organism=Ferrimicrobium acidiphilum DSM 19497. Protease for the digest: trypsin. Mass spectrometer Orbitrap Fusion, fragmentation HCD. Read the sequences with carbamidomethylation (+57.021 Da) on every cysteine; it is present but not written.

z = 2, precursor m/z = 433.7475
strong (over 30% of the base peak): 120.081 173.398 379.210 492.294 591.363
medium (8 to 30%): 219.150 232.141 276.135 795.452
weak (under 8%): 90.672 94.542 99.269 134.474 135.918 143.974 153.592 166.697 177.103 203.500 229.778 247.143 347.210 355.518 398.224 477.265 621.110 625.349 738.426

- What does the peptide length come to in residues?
  8 residues.

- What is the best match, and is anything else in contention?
  #1 AGFVLFGR, 99%

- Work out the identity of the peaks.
  y4 492.294, F immonium 120.081, y5 591.363, y3 379.210, b3 276.135, int FV-CO 219.150, y7 795.452, y2 232.141, int FV 247.143, y6 738.426

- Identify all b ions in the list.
  b3.

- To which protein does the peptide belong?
  6-aminohexanoate-cyclic-dimer hydrolase (nylA2, A0A0D8FW29), residues 204 to 211.

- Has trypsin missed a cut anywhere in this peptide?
  None.

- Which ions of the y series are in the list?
  y2, y3, y4, y5, y6 and y7.